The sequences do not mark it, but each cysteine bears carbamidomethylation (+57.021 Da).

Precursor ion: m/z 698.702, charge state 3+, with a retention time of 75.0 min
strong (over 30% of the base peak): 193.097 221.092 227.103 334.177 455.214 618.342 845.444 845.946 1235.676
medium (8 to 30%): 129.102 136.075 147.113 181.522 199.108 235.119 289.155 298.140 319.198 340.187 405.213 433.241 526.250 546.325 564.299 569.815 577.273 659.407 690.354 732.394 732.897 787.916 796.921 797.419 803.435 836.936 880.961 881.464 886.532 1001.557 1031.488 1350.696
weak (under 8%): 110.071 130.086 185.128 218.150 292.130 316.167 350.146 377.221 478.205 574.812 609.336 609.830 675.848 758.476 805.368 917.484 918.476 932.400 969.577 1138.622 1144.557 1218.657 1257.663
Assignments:
ion	m/z
y1 +K	147.11
y2 +A	218.15
y3 +T	319.20
y4 +N	433.24
y5 +L	546.33
y6 +I	659.41
y7 +V	758.48
y8 +Q	886.53
y9 +D	1001.56
y10 +H	1138.62
y10(2+)	569.82
y11 +P	1235.68
y11(2+)	618.34
y12 +D	1350.70
y12(2+)	675.85
y13(2+) +I	732.39
y14(2+) +E	796.92
y15(2+) +P	845.44
y16(2+) +A	880.96
b2 +GY	221.09
b3 +L	334.18
b4 +A	405.21
y1-H2O	129.10
y1-NH3	130.09
y11-NH3	1218.66
y11-H2O(2+)	609.34
y11-NH3(2+)	609.83
y14-H2O(2+)	787.92
y15-NH3(2+)	836.94
b3-H2O	316.17
a2	193.10
a4	377.22
LA internal	185.13
PE-CO internal	199.11
PE internal	227.10
PH internal	235.12
APE internal	298.14
PEI internal	340.19
DPH internal	350.15
PEID internal	455.21
PHDQ internal	478.21
PHDQV internal	577.27
PHDQVI internal	690.35
Imm-H	110.07
Imm-Y	136.08
y13(2+) M+1	732.90
y14(2+) M+1	797.42
y15(2+) M+1	845.95
y16(2+) M+1	881.46
Proposed sequence: GYLAPEIDPHDQVILNTAK [very high]
Calculated monoisotopic mass: 2093.0793 Da | Backbone bonds with an ion: 17 of 18 | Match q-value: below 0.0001 | Source protein: non-specific serine/threonine protein kinase (ROP33, S8GP43) | Protein positions: 646-664 | Precursor neutral mass: 2093.084 Da

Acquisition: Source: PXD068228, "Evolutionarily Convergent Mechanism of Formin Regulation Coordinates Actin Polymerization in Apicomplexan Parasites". The sample was prepared from Toxoplasma gondii ME49. Bead-bound proteins boiled in reducing buffer, partly separated on 12% Bis-Tris gel, Coomassie-stained, excised, reduced, alkylated, trypsin-digested in gel; 2 h C18 nanoLC on Orbitrap Eclipse, data-dependent HCD MS2. Sample conditions: strain: ME49; extract: in-gel tryptic digest. Proteins were digested with trypsin. Spectra were acquired on Orbitrap Eclipse.